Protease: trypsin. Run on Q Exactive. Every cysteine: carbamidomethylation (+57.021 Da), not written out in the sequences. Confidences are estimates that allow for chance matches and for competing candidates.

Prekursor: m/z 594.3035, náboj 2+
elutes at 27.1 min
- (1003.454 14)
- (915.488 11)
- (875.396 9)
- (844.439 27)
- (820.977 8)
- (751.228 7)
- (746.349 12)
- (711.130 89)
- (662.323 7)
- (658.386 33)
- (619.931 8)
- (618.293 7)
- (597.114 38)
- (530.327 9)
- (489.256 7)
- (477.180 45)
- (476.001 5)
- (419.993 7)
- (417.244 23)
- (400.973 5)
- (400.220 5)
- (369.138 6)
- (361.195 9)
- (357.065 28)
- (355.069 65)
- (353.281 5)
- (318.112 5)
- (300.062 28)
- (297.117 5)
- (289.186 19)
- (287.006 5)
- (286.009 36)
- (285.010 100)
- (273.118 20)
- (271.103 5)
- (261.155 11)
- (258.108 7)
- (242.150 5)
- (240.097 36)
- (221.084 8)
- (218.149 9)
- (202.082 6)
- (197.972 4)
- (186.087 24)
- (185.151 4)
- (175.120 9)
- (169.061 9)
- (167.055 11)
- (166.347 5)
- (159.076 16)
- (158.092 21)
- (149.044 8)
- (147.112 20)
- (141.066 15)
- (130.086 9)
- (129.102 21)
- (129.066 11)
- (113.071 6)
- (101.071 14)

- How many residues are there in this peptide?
  13 residues in total.

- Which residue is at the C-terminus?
  That is lysine (K).

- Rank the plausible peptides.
  ASNAGEGALQAAK
Certainty: very strong

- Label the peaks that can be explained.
  147.112 is y1, 218.149 is y2, 289.186 is y3, 417.244 is y4, 530.327 is y5, 658.386 is y7, 915.488 is y10, 159.076 is b2, 273.118 is b3, 129.102 is y1-H2O, 130.086 is y1-NH3, 400.220 is y4-NH3, 141.066 is b2-H2O, 240.097 is int. AGE-H2O, 242.150 is int. GAL, 258.108 is int. AGE, 101.071 is imm(Q)

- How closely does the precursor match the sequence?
  Using the theoretical m/z of 594.3044, one obtains an error of -1.5 ppm.

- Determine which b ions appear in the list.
  b2 and b3.

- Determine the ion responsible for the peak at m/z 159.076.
  mz=159.076; ion=b2; description=the first 2 residues (AS), charge 1+

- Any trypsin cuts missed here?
  None present.